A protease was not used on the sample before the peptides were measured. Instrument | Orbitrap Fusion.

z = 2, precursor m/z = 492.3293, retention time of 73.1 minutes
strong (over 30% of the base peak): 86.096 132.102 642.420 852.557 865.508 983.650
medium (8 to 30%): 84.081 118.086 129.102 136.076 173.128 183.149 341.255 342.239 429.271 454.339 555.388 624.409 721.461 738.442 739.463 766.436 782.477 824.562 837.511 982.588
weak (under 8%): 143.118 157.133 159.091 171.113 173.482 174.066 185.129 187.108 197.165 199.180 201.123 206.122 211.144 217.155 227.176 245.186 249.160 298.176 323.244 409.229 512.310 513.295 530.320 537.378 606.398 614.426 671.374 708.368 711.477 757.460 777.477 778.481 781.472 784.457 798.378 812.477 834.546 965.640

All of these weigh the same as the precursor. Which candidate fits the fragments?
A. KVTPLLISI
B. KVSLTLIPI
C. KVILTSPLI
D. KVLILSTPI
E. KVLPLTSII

Answer: C

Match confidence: almost certain, 99%
Peak assignments:
imm(K-NH3) 84.081
imm(L/I) 86.096
y1 132.102
b2-NH3 211.144
y2-H2O 227.176
y2 245.186
int(SPL) 298.176
b3-H2O 323.244
b3 341.255
y3 342.239
y4 429.271
b4 454.339
y5-H2O 512.310
y5 530.320
b5-H2O 537.378
b5 555.388
a6 614.426
b6-H2O 624.409
b6 642.420
b7-H2O 721.461
a8 824.562
b8-H2O 834.546
b8 852.557
prec 983.650